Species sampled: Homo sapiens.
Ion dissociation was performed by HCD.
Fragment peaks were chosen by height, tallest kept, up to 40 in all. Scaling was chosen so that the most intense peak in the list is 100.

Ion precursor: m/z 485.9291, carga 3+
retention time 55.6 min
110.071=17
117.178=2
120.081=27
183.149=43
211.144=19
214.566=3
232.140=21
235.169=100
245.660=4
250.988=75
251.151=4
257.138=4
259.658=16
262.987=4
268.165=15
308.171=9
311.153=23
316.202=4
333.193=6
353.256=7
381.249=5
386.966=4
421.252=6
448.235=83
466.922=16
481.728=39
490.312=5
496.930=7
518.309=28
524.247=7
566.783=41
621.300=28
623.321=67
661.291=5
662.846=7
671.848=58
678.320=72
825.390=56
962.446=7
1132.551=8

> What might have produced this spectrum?
LPLGLHFGPYEGR (high, 99%)

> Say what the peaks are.
ion	m/z
y2	232.140
y4	524.247
y5	621.300
y5(2+)	311.153
y6	678.320
y7	825.390
y8	962.446
y8(2+)	481.728
y10	1132.551
y10(2+)	566.783
y11(2+)	623.321
y12(2+)	671.848
y12(3+)	448.235
b2	211.144
b4	381.249
b6(2+)	316.202
y6-NH3	661.291
y12-H2O(2+)	662.846
a2	183.149
a4	353.256
internal-LH	251.151
internal-PLG	268.165
internal-GLH	308.171
internal-PLGLH	518.309
immonium H	110.071
immonium F	120.081